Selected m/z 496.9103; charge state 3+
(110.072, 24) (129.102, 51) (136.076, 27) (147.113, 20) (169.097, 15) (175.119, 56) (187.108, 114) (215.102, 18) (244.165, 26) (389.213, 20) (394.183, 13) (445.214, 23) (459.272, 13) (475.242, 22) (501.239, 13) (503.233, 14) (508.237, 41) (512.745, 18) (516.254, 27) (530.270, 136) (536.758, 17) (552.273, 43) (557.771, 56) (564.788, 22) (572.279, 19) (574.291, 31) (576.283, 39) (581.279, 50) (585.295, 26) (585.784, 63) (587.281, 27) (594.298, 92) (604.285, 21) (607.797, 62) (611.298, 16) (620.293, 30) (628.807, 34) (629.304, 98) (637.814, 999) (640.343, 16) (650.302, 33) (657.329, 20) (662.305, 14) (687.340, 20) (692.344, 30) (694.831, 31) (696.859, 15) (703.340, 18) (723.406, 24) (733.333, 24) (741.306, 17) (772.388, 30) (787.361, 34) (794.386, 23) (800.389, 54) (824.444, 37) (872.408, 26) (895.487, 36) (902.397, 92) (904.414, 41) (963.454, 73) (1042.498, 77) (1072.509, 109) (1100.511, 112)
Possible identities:
- DVSQGIREEYHR (secure)
Chemical formula: C62H97N21O22
Calculated monoisotopic mass: 1487.7117 Da
Mass error: -1.8 ppm
Bond coverage: 9 of 11
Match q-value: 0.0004
From protein: Uncharacterized protein (PPAR00522_LOCUS12622, A0A7S0V121)
Precursor neutral mass: 1487.709 Da
Order taken from the database: G5-I6, Y10-H11
Interpreted peaks:
(110.072, 24) [imm. H] (129.102, 51) [none] (136.076, 27) [imm. Y] (147.113, 20) [none] (169.097, 15) [none] (175.119, 56) [y1] (187.108, 114) [a2] (215.102, 18) [b2] (244.165, 26) [none] (389.213, 20) [none] (394.183, 13) [none] (445.214, 23) [y6^2+] (459.272, 13) [none] (475.242, 22) [y3] (501.239, 13) [none] (503.233, 14) [none] (508.237, 41) [none] (512.745, 18) [none] (516.254, 27) [none] (530.270, 136) [y8^2+] (536.758, 17) [none] (552.273, 43) [none] (557.771, 56) [none] (564.788, 22) [none] (572.279, 19) [none] (574.291, 31) [none] (576.283, 39) [none] (581.279, 50) [none] (585.295, 26) [y9-18^2+] (585.784, 63) [y9-17^2+] (587.281, 27) [none] (594.298, 92) [y9^2+] (604.285, 21) [y4] (607.797, 62) [none] (611.298, 16) [none] (620.293, 30) [none] (628.807, 34) [y10-18^2+] (629.304, 98) [y10-17^2+] (637.814, 999) [y10^2+] (640.343, 16) [none] (650.302, 33) [none] (657.329, 20) [none] (662.305, 14) [none] (687.340, 20) [y11^2+] (692.344, 30) [none] (694.831, 31) [none] (696.859, 15) [none] (703.340, 18) [none] (723.406, 24) [none] (733.333, 24) [y5] (741.306, 17) [none] (772.388, 30) [none] (787.361, 34) [none] (794.386, 23) [none] (800.389, 54) [none] (824.444, 37) [none] (872.408, 26) [y6-17] (895.487, 36) [none] (902.397, 92) [none] (904.414, 41) [none] (963.454, 73) [none] (1042.498, 77) [y8-17] (1072.509, 109) [none] (1100.511, 112) [none]

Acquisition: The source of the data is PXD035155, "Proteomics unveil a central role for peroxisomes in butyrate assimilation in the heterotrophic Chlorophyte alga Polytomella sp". Species of origin: Polytomella sp. SAG 198.80. Sample details: strain: SAG 198.80; material: cells; medium: HAP medium with acetate (1 gC/L); time: exponential growth phase. Peptides were generated by digestion with trypsin. Instrument = Q Exactive HF.